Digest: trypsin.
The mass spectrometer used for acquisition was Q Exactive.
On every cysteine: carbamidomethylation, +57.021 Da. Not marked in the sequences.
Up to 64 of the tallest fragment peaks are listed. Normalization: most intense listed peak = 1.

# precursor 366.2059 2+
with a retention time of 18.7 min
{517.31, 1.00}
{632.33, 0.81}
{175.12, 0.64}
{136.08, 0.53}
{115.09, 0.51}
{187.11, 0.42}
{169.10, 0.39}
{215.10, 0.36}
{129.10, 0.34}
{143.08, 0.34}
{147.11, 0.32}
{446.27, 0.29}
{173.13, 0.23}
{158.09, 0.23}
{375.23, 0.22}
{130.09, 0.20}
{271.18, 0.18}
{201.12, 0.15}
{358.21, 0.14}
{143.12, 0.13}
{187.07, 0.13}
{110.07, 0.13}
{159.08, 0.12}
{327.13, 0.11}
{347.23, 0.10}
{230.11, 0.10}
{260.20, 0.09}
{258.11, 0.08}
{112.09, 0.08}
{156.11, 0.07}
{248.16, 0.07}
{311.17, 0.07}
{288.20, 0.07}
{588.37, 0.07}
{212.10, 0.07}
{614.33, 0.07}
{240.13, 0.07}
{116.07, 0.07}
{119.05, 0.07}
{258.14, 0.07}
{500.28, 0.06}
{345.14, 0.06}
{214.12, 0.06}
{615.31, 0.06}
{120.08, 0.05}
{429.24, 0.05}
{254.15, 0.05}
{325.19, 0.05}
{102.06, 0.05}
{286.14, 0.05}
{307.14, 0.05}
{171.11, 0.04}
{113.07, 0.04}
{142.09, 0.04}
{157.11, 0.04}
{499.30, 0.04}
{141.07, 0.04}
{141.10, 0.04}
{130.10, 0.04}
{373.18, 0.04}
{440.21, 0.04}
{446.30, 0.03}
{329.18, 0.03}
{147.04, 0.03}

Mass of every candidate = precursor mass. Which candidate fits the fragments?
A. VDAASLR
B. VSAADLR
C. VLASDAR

VDAASLR, labeled A. The number of matched b and y ions is 8 for A, 6 for B and 2 for C.

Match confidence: 99%
Peak identities: {"Imm-R-NH3": 112.09, "internal AA-CO": 115.09, "internal AS-H2O": 141.07, "internal AA": 143.08, "y1-H2O": 157.11, "y1-NH3": 158.09, "internal AS": 159.08, "internal SL-CO": 173.13, "y1": 175.12, "internal DA": 187.07, "a2": 187.11, "internal SL": 201.12, "internal AAS-H2O": 212.10, "b2": 215.10, "internal AAS": 230.11, "internal DAA": 258.11, "a3": 258.14, "y2-NH3": 271.18, "b3": 286.14, "y2": 288.20, "internal DAAS": 345.14, "y3-NH3": 358.21, "y3": 375.23, "y4-NH3": 429.24, "y4": 446.27, "y5-H2O": 499.30, "y5-NH3": 500.28, "y5": 517.31, "y6-H2O": 614.33, "y6-NH3": 615.31, "y6": 632.33}